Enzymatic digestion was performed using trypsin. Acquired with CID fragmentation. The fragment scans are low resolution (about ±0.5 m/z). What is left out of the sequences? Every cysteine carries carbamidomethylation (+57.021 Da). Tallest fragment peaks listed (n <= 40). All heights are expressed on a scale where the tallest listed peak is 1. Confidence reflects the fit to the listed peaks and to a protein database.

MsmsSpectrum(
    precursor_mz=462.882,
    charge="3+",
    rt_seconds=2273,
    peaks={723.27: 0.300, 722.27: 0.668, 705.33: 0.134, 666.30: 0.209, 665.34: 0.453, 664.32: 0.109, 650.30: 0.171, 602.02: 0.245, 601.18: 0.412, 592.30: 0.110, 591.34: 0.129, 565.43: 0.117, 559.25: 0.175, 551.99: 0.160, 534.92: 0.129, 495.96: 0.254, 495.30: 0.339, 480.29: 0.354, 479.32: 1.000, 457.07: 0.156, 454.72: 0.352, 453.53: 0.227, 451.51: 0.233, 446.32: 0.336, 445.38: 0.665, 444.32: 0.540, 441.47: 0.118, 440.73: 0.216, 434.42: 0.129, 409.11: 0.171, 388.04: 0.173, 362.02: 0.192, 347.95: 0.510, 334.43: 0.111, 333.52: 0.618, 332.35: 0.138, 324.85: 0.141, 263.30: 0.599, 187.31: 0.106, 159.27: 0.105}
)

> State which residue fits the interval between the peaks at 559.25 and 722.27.
Gap 163.02: tyrosine (Y), residue mass 163.06.

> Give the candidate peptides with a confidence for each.
DAKEDYWFNAK
How sure: 99%

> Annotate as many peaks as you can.
479.32 y4, 722.27 b6, 333.52 y5 2+, 444.32 b4, 665.34 y5, 601.18 y9 2+, 480.29 y4 isotope, 454.72 b7 2+, 723.27 b6 isotope, 666.30 y5 isotope, 559.25 b5, 457.07 prec-H2O 3+, 332.35 y3